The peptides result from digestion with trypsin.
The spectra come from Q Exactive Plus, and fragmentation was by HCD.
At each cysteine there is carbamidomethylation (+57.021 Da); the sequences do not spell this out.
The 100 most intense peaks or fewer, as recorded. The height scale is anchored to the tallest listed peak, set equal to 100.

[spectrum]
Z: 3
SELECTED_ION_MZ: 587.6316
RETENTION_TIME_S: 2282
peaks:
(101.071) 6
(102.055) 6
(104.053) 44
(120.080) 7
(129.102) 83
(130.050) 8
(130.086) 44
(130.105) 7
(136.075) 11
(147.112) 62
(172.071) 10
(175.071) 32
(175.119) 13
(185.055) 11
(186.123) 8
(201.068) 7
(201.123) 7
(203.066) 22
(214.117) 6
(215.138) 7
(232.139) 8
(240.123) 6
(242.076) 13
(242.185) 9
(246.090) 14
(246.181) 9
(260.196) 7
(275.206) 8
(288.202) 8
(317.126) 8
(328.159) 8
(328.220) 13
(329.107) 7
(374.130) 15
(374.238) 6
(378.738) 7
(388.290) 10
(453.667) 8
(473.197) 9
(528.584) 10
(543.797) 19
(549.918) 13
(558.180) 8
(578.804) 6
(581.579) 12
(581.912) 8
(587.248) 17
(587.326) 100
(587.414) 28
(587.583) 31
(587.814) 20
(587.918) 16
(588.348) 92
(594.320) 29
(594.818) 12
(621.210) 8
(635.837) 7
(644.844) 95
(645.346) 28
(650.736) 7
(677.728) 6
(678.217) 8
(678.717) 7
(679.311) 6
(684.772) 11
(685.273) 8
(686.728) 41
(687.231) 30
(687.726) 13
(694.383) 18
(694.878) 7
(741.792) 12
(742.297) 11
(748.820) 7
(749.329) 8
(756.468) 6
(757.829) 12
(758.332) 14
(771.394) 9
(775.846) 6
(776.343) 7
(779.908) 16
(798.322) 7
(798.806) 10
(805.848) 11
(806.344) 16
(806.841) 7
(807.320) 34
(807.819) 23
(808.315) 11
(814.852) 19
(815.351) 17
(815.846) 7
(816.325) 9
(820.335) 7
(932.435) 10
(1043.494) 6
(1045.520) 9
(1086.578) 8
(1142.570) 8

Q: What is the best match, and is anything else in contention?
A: {"DSGNVTTTNDGRPSLVK": "almost certain, 99%"}

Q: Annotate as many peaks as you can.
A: y1-H2O 129.102, y1-NH3 130.086, y1-H2O+i 130.105, y1 147.112, a2 175.071, b2-H2O 185.055, b2 203.066, y4-NH3²⁺ 215.138, b3-H2O 242.076, y2 246.181, b4 374.130, y7²⁺ 378.738, b5 473.197, y10²⁺ 543.797, y11²⁺ 594.320, y11²⁺+i 594.818, y12-H2O²⁺ 635.837, y12²⁺ 644.844, y12²⁺+i 645.346, y13²⁺ 694.383, y13²⁺+i 694.878, y7 756.468, b8-H2O 758.332, y15-NH3²⁺ 771.394, b8 776.343, y15²⁺ 779.908, y10 1086.578

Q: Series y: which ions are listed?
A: y1, y2, y7, y10, y11, y12, y13 and y15.

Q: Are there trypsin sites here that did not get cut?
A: Zero.

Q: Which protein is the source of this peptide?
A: RNA polymerase II subunit B1 CTD phosphatase RPAP2 homolog (AXG93_40s1200, A0A176WE06), residues 335 to 351.